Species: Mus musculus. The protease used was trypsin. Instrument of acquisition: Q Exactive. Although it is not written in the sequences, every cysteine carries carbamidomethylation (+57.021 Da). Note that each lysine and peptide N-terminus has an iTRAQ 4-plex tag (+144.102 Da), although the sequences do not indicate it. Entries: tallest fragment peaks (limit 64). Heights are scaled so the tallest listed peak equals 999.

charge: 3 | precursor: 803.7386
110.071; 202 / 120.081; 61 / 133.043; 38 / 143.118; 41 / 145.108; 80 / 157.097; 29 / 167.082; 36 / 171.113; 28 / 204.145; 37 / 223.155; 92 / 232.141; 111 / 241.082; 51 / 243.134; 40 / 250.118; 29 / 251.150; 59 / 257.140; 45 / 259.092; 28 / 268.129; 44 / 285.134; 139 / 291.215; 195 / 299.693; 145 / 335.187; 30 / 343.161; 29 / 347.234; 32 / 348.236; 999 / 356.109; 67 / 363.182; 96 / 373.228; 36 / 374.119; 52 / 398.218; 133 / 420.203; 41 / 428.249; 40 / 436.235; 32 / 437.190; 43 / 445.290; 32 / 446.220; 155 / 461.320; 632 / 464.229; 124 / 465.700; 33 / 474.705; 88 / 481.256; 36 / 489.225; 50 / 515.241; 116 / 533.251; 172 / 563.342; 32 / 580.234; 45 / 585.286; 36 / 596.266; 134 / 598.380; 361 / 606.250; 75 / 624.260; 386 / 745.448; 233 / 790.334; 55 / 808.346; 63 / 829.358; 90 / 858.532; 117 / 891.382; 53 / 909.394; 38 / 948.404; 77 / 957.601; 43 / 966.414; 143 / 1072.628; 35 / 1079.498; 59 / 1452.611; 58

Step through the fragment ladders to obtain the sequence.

The 3+ precursor at m/z 803.7386 corresponds to a neutral mass of 2408.194 Da.

With water plus a proton (19.018) as the starting point, the y ladder from the C-terminus reads:
y1 291.215: +272.197 = K(+144.10)
y2 348.236: +57.021 = G
y3 461.320: +113.084 = L/I
y4 598.380: +137.060 = H
y5 745.448: +147.068 = F
y6 858.532: +113.084 = L/I
y7 957.601: +99.069 = V
y8 1072.628: +115.027 = D
Beyond the last y ion, up to the whole peptide (MH+): 1336.57 = a stretch that the mass alone does not identify

In the b series, reading runs from the N-terminus and begins at a proton (1.007):
b1 232.141: +231.134 = S with the terminal +144.10
b2 363.182: +131.041 = M
b3 464.229: +101.047 = T
b4 624.260: +160.031 = C(+57.02)
b6 808.346: +184.086 = a gap consistent with P + S
b7 909.394: +101.048 = T
b8 966.414: +57.020 = G
b9 1079.498: +113.084 = L/I
b 1452.611: +373.113 = a stretch that the mass alone does not identify

b 1079.498 plus y 1072.628 differs from the neutral mass plus two protons by 258.08 = perhaps E + E

These singly charged ions give only part of the sequence: SMTC[184.086]TGL[258.08]DVLFHLGK. L = Leu or Ile.

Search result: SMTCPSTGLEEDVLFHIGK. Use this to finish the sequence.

184.086: PS, 184.085 by calculation
258.08: EE, 258.085 by calculation
Its calculated mass is 2408.196 Da, and the precursor gives 2408.194.

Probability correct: 99%
Fragment matches:
* 291.215 = y1
* 348.236 = y2
* 461.320 = y3
* 598.380 = y4
* 299.693 = y4++
* 745.448 = y5
* 373.228 = y5++
* 858.532 = y6
* 957.601 = y7
* 1072.628 = y8
* 232.141 = b1
* 363.182 = b2
* 464.229 = b3
* 624.260 = b4
* 808.346 = b6
* 909.394 = b7
* 966.414 = b8
* 1079.498 = b9
* 1452.611 = b12
* 446.220 = b3-H2O
* 606.250 = b4-H2O
* 790.334 = b6-H2O
* 891.382 = b7-H2O
* 948.404 = b8-H2O
* 204.145 = a1
* 335.187 = a2
* 436.235 = a3
* 596.266 = a4
* 143.118 = int(GL-CO)
* 171.113 = int(GL)
* 223.155 = int(HI-CO)
* 241.082 = int(EE-H2O)
* 243.134 = int(LE)
* 251.150 = int(HI)
* 257.140 = int(FH-CO)
* 259.092 = int(EE)
* 285.134 = int(FH)
* 343.161 = int(PSTG)
* 356.109 = int(EED-H2O)
* 374.119 = int(EED)
* 398.218 = int(LFH)
* 585.286 = int(PSTGLE)
* 110.071 = Imm-H
* 120.081 = Imm-F
* 133.043 = Imm-C(cam)
* 145.108 = cleaved tag